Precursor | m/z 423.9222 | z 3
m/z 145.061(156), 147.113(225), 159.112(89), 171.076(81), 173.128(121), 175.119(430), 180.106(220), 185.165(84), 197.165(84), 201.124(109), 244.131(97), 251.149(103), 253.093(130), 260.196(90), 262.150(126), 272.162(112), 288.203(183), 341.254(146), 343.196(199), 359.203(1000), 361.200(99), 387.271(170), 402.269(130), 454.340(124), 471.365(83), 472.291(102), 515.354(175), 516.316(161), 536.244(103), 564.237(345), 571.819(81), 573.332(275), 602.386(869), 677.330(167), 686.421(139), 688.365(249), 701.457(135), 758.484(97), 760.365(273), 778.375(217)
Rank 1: KLVLQGDEVLR
Confidence: almost certain, 99%
Could also be: nothing close
Elemental formula: C56H100N16O17; Explained intensity: 19%; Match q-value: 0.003; Taxon: Mus musculus; Residues whose order the peaks leave open: K1-V3, G6-D7
Explained peaks:
175.119 y1
288.203 y2
341.254 b3
387.271 y3
454.340 b4
516.316 y4
688.365 y6
Apparently also in the isolation window: SGVSLAALK/2 at m/z 423.26, with b2 145.061, y1 147.113, b3 244.131, y2 260.196, y4 402.269, y5 515.354, y6 602.386, y7 701.457

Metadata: Taxon: Mus musculus. Proteins were proteolysed with trypsin. Acquired on Orbitrap Exploris 480 with HCD.